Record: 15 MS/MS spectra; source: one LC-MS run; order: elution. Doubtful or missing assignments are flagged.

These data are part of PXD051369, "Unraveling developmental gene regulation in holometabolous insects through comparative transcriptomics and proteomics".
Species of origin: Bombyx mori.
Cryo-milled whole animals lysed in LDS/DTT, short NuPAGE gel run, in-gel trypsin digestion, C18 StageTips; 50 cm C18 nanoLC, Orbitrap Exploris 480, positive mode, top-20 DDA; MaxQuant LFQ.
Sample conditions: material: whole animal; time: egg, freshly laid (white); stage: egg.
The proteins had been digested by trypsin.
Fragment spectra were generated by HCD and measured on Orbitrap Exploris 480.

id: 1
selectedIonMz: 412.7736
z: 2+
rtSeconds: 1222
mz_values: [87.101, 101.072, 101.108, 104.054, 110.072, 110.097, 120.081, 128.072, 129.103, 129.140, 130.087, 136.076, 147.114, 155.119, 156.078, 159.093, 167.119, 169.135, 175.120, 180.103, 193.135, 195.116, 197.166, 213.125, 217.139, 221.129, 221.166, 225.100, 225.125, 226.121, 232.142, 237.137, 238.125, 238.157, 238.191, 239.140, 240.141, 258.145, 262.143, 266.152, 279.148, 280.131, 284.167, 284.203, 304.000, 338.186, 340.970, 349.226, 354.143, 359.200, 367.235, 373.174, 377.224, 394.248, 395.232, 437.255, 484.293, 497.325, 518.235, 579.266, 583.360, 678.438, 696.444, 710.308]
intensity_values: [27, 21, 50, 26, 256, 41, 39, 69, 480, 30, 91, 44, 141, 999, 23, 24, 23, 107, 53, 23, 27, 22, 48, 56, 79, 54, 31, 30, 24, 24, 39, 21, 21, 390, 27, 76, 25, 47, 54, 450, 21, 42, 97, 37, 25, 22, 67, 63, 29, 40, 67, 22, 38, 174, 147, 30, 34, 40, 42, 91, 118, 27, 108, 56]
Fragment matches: 101.108 (a1); 110.072 (Imm-H); 129.103 (y1-18); 130.087 (y1-17); 147.114 (y1); 484.293 (y4); 583.360 (y5); 678.438 (b6); 696.444 (y6)
Candidates, best first:
1. KLVTVHK [80%]
2. something else [20%]

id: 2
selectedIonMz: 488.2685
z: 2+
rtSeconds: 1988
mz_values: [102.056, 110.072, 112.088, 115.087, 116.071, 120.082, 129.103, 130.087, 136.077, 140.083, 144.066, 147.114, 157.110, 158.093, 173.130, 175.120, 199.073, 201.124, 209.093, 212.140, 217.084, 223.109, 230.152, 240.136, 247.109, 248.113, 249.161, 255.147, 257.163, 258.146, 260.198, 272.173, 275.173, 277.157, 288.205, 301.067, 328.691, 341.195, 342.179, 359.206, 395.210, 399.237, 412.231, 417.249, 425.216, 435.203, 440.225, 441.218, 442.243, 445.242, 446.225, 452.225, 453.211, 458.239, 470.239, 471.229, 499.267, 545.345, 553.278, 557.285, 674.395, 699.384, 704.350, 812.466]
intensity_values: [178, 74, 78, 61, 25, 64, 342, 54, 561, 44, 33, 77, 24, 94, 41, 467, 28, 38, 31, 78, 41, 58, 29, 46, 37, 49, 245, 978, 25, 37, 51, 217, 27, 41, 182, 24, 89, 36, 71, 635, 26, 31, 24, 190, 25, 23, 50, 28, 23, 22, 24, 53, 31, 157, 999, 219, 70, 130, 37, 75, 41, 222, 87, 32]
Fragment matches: 110.072 (Imm-H); 129.103 (y1-18); 130.087 (y1-17); 136.077 (Imm-Y); 147.114 (y1); 249.161 (a2); 257.163 (y2-18); 258.146 (y2-17); 275.173 (y2); 277.157 (b2); 341.195 (y6-18(2+)); 342.179 (b6-18(2+)); 395.210 (y3-17); 412.231 (y3); 499.267 (y4); 699.384 (y6); 812.466 (y7)
Candidates, best first:
1. YLSISHQK [90%]

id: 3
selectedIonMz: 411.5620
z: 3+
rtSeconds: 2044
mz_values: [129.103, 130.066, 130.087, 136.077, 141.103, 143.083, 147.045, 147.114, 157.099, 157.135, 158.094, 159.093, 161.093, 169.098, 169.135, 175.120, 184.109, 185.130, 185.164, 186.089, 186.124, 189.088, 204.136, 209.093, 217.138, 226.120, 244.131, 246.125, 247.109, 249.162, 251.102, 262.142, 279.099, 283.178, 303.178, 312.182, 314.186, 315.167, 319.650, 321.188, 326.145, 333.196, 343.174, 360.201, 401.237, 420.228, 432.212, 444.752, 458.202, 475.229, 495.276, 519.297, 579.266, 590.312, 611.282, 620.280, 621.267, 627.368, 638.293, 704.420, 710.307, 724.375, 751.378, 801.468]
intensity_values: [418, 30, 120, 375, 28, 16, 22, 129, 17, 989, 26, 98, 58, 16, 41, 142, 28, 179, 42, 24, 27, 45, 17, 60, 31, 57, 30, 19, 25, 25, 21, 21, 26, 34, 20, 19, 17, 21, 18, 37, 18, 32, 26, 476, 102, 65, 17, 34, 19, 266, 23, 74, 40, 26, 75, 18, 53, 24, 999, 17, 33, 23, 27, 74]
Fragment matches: 129.103 (y1-18); 130.087 (y1-17); 147.114 (y1); 159.093 (Imm-W); 226.120 (b2-18); 244.131 (b2); 333.196 (y2); 401.237 (y6(2+)); 420.228 (y3); 432.212 (b4); 444.752 (y7(2+)); 495.276 (y8(2+)); 519.297 (y4); 704.420 (y5); 801.468 (y6)
Candidates, best first:
1. DKTSPK[Carbamidomethyl]VSWK [40%]
2. something else [60%]

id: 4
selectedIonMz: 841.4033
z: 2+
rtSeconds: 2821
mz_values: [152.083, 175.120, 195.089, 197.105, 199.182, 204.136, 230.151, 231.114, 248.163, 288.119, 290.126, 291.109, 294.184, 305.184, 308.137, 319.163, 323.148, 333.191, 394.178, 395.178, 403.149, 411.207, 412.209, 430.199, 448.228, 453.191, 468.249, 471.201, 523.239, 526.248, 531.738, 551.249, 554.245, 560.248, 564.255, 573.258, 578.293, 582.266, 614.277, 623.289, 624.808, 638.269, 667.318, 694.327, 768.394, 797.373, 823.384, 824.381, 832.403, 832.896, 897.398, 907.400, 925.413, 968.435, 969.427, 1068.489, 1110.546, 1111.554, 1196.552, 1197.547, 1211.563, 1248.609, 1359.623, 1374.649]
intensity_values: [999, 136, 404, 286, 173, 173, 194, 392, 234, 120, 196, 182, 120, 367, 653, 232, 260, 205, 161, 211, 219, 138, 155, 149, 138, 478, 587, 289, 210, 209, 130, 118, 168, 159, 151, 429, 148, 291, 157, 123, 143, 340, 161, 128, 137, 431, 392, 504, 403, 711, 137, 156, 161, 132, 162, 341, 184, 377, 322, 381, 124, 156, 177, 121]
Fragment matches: 230.151 (y2-18); 248.163 (y2); 305.184 (y3); 394.178 (b7(2+)); 448.228 (y8(2+)); 468.249 (y4); 554.245 (b5-17); 624.808 (y11(2+)); 832.403 (p-18(2+)); 832.896 (p-17(2+)); 897.398 (b8-18); 968.435 (b9-18); 969.427 (b9-17); 1111.554 (y10); 1196.552 (b11-18); 1197.547 (b11-17); 1248.609 (y11); 1359.623 (b12-18)
Candidates, best first:
1. QGTFHSQ[Deamidated]QALDYGTK [40%]
2. QGTFHSQQ[Deamidated]ALDYGTK [25%]
3. something else [35%]
Too few site-determining ions to place the modification firmly.

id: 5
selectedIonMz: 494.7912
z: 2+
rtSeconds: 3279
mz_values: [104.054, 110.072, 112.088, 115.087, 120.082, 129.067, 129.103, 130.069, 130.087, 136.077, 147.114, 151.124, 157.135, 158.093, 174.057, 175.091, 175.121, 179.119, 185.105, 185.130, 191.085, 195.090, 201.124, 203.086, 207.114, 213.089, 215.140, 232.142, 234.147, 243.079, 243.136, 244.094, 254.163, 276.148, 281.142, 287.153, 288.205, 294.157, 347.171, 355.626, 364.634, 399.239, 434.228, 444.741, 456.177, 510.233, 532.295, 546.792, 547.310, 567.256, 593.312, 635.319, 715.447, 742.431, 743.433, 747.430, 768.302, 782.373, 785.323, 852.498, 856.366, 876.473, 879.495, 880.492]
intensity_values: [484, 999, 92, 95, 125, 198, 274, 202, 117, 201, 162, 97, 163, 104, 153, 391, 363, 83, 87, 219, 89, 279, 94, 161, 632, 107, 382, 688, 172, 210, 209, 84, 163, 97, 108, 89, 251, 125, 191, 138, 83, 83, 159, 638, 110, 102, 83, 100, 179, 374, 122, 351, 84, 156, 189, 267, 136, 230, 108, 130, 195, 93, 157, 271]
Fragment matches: nothing assigned
Candidates, best first: not identified

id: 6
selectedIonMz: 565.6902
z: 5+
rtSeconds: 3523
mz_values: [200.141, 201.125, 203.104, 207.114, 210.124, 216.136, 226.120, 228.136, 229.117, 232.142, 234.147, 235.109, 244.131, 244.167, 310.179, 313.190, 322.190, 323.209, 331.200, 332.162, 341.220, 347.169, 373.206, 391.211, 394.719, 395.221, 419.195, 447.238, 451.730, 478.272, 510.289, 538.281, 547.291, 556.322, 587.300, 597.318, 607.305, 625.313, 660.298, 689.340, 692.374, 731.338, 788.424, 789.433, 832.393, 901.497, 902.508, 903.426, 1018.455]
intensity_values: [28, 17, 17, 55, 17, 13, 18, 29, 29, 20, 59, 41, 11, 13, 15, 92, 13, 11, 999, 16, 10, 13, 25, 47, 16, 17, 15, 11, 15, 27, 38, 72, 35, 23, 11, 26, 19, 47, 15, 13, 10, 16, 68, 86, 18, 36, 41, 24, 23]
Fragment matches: 310.179 (y2); 391.211 (b3); 447.238 (y3); 510.289 (a4); 538.281 (b4); 597.318 (a5); 607.305 (b5-18); 625.313 (b5); 689.340 (y5); 901.497 (y7); 903.426 (b15-18(2+))
Candidates, best first:
1. RFSFSPQEQNHQVTHVIVNQHYK as its M+1 isotope [80%]
2. RFSFSPQEQN[Deamidated]HQVTHVIVNQHYK [5%]
3. something else [15%]
A deamidated peptide is hard to tell from a heavier isotope of the unmodified one.

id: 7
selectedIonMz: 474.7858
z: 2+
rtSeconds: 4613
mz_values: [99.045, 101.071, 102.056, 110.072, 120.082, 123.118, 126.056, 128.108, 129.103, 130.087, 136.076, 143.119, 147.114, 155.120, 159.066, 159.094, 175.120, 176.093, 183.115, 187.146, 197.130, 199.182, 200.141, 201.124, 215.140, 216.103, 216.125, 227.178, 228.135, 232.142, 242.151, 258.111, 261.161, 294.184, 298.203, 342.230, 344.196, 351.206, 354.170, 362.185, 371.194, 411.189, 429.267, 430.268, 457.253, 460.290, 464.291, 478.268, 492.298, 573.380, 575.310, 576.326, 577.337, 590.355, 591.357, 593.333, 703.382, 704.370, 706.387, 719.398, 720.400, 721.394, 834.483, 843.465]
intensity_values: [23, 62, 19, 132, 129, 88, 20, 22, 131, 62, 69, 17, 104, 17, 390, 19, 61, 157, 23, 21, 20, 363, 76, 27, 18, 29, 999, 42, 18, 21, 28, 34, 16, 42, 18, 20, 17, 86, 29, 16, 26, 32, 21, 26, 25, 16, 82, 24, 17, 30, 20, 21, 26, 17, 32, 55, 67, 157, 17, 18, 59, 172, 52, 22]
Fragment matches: 101.071 (Imm-Q); 102.056 (Imm-E); 120.082 (Imm-F); 129.103 (y1-18); 130.087 (y1-17); 147.114 (y1); 199.182 (a2); 227.178 (b2); 294.184 (y2); 351.206 (y3); 371.194 (int. IQE); 464.291 (y4); 593.333 (y5); 703.382 (y6-18); 704.370 (y6-17); 721.394 (y6); 834.483 (y7)
Candidates, best first:
1. LIQELGFK as its M+1 isotope [99%]

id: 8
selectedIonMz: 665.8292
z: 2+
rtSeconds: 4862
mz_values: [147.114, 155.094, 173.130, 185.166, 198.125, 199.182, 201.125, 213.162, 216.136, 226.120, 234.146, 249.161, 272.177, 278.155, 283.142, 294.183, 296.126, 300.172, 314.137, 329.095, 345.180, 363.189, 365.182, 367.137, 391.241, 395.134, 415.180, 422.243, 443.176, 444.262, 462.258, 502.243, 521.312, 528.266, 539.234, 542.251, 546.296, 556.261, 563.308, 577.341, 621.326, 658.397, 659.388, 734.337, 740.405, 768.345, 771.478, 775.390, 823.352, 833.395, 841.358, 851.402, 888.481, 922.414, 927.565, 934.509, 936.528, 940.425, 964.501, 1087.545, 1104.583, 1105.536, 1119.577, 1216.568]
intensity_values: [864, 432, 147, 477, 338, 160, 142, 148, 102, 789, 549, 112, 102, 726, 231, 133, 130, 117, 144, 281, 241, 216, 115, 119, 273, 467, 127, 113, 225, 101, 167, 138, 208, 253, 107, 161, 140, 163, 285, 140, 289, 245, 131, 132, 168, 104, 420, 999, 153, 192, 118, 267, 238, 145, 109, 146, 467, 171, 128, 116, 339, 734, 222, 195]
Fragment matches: 147.114 (y1); 173.130 (int. TV-28); 198.125 (a2); 201.125 (int. TV); 216.136 (y2-18); 226.120 (b2); 234.146 (y2); 283.142 (b3); 296.126 (int. PDT-18); 314.137 (int. PDT); 345.180 (y3-18); 363.189 (y3); 415.180 (a4); 443.176 (b4); 462.258 (y4); 528.266 (a5); 539.234 (b5-17); 542.251 (int. PDTVE); 556.261 (b5); 563.308 (y5); 768.345 (b7); 775.390 (y7); 888.481 (y8); 1105.536 (y10); 1216.568 (y11-17)
Candidates, best first:
1. PQGC[Carbamidomethyl]LPDTVESK [90%]

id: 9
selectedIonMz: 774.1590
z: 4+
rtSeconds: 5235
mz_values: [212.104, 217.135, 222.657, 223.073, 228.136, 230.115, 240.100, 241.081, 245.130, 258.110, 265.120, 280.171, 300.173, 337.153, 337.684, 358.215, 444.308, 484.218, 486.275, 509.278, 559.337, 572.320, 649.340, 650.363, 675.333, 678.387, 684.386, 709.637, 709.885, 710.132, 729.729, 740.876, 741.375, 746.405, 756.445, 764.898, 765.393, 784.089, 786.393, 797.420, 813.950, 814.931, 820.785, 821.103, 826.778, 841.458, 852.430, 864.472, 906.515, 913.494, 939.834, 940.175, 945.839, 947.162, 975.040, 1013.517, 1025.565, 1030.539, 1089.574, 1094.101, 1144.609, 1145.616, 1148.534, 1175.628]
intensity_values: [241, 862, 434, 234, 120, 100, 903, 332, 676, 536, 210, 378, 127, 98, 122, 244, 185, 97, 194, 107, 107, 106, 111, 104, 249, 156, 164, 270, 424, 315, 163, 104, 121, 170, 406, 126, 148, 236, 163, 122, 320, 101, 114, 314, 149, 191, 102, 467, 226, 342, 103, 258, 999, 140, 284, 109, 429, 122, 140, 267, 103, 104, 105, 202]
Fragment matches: 222.657 (y3(2+)); 230.115 (a2); 240.100 (b2-18); 241.081 (b2-17); 258.110 (b2); 280.171 (y4(2+)); 337.153 (b3-18); 337.684 (y5(2+)); 358.215 (int. PFL); 444.308 (y3); 484.218 (b4-18); 486.275 (int. QPFL); 559.337 (y4); 572.320 (y9(2+)); 649.340 (int. PFLQY); 678.387 (y11(2+)); 684.386 (y17(3+)); 709.885 (y23(4+)); 710.132 (y23(4+) iso1); 756.445 (y13(2+)); 786.393 (y6-17); 813.950 (y14(2+)); 1013.517 (y8-17); 1030.539 (y8); 1089.574 (b18(2+))
Candidates, best first:
1. EQPFLQYHTHK[Carboxymethyl]DGVLVINIEDDRIR [35%]
2. something else [65%]

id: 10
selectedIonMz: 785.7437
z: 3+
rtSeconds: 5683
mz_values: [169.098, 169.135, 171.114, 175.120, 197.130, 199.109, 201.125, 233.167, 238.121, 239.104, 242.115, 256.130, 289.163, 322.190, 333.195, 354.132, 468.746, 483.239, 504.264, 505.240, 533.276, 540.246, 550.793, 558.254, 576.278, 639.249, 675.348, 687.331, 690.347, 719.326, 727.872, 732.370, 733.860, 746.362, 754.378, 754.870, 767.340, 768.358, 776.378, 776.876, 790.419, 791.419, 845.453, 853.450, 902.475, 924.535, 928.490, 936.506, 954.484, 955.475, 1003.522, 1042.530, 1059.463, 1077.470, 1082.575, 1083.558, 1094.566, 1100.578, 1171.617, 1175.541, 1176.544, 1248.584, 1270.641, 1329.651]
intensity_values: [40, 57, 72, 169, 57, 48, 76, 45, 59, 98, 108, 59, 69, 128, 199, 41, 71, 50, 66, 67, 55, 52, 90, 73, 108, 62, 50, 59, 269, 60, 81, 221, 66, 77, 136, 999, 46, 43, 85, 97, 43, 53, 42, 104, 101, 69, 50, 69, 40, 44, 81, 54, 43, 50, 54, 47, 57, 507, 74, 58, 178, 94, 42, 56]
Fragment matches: 175.120 (y1); 238.121 (int. PTG-18); 256.130 (int. PTG); 289.163 (y2); 505.240 (y4); 540.246 (b7-18); 550.793 (y11(2+)); 558.254 (b7); 576.278 (y5); 675.348 (y6); 732.370 (y7); 754.378 (b9); 845.453 (y8); 853.450 (b10); 902.475 (y9); 1003.522 (y10); 1082.575 (y11-18); 1083.558 (y11-17); 1094.566 (b13-18); 1100.578 (y11); 1171.617 (y12)
Candidates, best first:
1. ASN[Deamidated]GGGLPVVTASAAPTGLGVASENR as its M+1 isotope [90%]

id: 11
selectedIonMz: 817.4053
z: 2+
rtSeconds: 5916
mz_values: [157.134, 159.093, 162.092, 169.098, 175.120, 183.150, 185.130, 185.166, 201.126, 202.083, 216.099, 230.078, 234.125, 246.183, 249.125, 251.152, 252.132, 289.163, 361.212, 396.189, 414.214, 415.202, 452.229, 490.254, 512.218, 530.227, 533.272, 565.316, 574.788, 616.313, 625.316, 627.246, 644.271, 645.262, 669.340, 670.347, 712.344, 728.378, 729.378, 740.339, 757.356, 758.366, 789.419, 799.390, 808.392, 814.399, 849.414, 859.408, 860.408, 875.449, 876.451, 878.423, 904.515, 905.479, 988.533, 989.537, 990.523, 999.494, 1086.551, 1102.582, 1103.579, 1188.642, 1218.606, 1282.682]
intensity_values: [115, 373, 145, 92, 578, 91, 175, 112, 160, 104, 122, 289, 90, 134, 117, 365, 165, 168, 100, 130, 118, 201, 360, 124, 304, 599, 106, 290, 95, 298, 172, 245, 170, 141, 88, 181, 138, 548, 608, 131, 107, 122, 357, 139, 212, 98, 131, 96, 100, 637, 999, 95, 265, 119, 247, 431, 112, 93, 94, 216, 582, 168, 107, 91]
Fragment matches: 202.083 (a2); 230.078 (b2); 246.183 (y2); 361.212 (y3); 490.254 (y4); 808.392 (p-18(2+)); 904.515 (y8); 1188.642 (y11)
Candidates, best first:
1. NDSQ[Deamidated]GNITSLIEDVK [40%]
2. NDSQGN[Deamidated]ITSLIEDVK [5%]
3. something else [55%]

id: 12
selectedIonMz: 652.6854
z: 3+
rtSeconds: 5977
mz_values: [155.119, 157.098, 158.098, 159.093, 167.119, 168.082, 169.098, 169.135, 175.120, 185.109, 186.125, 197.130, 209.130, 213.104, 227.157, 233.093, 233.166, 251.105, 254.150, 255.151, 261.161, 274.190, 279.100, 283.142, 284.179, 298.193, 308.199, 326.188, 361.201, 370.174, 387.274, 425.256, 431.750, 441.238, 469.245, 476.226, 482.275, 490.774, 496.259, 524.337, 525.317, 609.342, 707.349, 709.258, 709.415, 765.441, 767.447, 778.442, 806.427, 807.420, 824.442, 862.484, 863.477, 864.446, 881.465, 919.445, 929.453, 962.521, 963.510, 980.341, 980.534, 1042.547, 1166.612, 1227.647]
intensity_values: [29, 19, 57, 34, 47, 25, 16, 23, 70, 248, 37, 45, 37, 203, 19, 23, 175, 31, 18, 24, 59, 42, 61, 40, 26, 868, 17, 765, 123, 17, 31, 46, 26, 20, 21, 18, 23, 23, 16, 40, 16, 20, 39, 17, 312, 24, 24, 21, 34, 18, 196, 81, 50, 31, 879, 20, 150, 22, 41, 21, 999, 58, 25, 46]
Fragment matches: 159.093 (Imm-W); 175.120 (y1); 233.166 (a2); 261.161 (b2); 361.201 (y2); 476.226 (y3); 929.453 (y7); 1042.547 (y8); 1227.647 (y9)
Candidates, best first:
1. FISPANVK[Carbamidomethyl]LPEQVDWR [40%]
2. something else [60%]

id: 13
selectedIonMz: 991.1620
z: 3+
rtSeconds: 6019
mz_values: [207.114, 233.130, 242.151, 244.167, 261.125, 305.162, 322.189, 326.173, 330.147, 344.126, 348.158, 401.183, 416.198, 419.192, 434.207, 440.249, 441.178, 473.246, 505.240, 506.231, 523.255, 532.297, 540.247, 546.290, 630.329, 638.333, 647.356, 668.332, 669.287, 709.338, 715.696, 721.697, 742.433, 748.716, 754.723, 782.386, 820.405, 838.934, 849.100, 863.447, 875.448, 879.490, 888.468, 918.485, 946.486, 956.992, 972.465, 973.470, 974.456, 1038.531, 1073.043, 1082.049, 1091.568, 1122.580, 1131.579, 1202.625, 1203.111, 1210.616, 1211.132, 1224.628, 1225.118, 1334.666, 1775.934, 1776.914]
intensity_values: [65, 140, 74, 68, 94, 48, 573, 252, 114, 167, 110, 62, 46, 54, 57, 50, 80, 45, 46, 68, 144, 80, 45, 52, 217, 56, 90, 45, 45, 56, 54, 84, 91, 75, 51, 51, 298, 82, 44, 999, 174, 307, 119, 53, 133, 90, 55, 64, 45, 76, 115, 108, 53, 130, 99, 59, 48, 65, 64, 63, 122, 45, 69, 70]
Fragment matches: 326.173 (int. VEP); 330.147 (int. PYS-18); 348.158 (int. PYS); 440.249 (b7(2+)); 506.231 (y5-18); 532.297 (b4); 546.290 (b9(2+)); 742.433 (b6); 782.386 (b13(2+)); 838.934 (b14(2+)); 879.490 (b7); 888.468 (b15(2+)); 956.992 (b16(2+)); 1038.531 (b17(2+)); 1073.043 (b18-18(2+)); 1082.049 (b18(2+)); 1091.568 (b9); 1122.580 (b19-18(2+)); 1131.579 (b19(2+)); 1202.625 (b10-17); 1224.628 (b20(2+)); 1334.666 (b11); 1775.934 (b15)
Candidates, best first:
1. FRVEPLHPDQDQTLVHYSVWPYSAS [90%]

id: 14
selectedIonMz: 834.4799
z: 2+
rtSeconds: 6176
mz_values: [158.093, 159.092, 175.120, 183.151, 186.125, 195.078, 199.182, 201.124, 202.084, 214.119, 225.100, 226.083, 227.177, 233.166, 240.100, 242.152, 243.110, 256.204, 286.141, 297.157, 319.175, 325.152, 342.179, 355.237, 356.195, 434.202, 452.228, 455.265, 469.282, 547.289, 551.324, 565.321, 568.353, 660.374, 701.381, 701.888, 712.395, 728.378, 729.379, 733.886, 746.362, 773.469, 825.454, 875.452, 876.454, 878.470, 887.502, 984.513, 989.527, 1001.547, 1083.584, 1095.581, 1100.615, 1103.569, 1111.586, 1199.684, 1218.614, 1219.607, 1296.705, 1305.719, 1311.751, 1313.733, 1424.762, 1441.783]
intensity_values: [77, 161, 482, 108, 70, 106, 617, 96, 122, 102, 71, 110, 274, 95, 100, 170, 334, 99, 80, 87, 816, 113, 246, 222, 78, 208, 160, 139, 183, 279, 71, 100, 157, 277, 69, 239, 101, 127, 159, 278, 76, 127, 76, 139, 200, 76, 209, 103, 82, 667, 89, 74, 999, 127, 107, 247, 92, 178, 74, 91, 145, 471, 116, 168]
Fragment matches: 158.093 (y1-17); 175.120 (y1); 186.125 (int. NV-28); 199.182 (a2); 214.119 (int. NV); 227.177 (b2); 242.152 (int. IQ); 243.110 (int. QN); 286.141 (int. IDG); 319.175 (y3); 342.179 (int. QNV); 355.237 (b3); 356.195 (int. IQN); 434.202 (y4); 455.265 (int. IQNV); 469.282 (b4); 547.289 (y5); 551.324 (b5-17); 568.353 (b5); 660.374 (y6); 712.395 (y13-18(2+)); 887.502 (y8); 984.513 (y9-17); 1001.547 (y9); 1083.584 (y10-17); 1100.615 (y10); 1199.684 (y11); 1296.705 (y12-17); 1313.733 (y12); 1424.762 (y13-17); 1441.783 (y13)
Candidates, best first:
1. IIQNVVNNLIIDGSR [99%]

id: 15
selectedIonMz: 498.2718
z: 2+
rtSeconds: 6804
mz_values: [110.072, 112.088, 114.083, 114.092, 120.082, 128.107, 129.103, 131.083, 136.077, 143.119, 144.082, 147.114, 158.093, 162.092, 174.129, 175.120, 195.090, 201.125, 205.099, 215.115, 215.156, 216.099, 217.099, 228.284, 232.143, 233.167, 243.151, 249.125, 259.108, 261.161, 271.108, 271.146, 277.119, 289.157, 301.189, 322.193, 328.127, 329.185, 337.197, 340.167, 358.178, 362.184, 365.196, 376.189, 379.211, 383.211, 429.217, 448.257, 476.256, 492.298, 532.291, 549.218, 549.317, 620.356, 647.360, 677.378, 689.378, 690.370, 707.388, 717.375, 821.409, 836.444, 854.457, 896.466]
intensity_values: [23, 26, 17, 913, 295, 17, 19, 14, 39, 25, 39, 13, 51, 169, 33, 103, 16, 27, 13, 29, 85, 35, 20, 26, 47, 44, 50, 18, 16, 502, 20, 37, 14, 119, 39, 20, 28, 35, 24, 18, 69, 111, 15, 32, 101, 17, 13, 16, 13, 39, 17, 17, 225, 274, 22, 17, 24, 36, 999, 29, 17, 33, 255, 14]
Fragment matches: 112.088 (Imm-R-17); 114.092 (a1); 120.082 (Imm-F); 158.093 (y1-17); 175.120 (y1); 205.099 (int. FG); 215.115 (y2-17); 216.099 (int. SAG); 232.143 (y2); 261.161 (a2); 271.146 (b2-18); 289.157 (b2); 329.185 (int. SAGI); 358.178 (b3-18); 362.184 (y3-17); 376.189 (b3); 379.211 (y3); 429.217 (b4-18); 492.298 (y4); 532.291 (y5-17); 549.317 (y5); 620.356 (y6); 689.378 (y7-18); 707.388 (y7); 836.444 (y8-18); 854.457 (y8)
Candidates, best first:
1. [Acetyl]-VFSAGIFGR [85%]
2. something else [15%]